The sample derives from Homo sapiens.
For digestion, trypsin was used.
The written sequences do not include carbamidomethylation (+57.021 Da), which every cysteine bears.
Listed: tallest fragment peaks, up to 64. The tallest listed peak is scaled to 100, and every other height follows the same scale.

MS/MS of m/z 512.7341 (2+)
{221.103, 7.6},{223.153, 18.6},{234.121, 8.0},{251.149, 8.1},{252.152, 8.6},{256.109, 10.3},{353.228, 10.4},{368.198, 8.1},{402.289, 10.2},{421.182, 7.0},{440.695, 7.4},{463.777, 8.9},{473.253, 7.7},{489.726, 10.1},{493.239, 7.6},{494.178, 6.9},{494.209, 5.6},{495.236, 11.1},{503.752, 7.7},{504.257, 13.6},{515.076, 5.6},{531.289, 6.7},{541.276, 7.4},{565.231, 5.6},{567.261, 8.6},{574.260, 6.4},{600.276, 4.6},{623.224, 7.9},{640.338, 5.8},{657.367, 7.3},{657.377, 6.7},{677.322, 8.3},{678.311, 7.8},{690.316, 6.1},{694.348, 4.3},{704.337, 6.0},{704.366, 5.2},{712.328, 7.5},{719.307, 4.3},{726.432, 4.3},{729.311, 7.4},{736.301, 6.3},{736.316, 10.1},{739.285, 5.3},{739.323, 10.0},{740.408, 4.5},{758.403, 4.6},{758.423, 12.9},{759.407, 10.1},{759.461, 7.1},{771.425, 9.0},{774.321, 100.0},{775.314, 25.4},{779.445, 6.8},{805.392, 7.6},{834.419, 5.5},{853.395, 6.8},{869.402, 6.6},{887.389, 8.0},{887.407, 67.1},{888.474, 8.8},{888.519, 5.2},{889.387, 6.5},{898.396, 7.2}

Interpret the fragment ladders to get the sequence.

The 2+ precursor ion, m/z 512.7341, has neutral mass 1023.454 Da.

y ladder (C-terminus first), start = water + proton (19.018):
y? 531.289: +512.271 = residues not identified by this step
y? 774.321: +243.032 = Y(+79.97)
y? 887.407: +113.086 = L/I
Difference between MH+ and the last y ion: 137.05 = H

From the N-terminus, the b series, with one proton (1.007) as its origin:
b2 251.149: +250.142 = a gap, perhaps H + L/I
b3 494.178: +243.029 = Y(+79.97)
b4 623.224: +129.046 = E
b5 736.301: +113.077 = L/I
Taking water and the last b ion from MH+ leaves 270.15 = a gap, perhaps N + R

Reading, N- to C-terminus: HLY[Phospho]EL<gap 270.15> (unresolved stretches are given as masses). I and L are not distinguished.

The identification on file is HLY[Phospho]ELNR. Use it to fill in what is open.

- NR: calculated 270.144, observed 270.15
The whole peptide comes to 1023.454 Da, against 1023.454 measured.

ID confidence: very strong
Annotation: a2 at 223.153; b2 at 251.149; b3 at 494.178; y4 at 531.289; b4 at 623.224; b5 at 736.301; y5 at 774.321; y6-H2O at 869.402; y6 at 887.407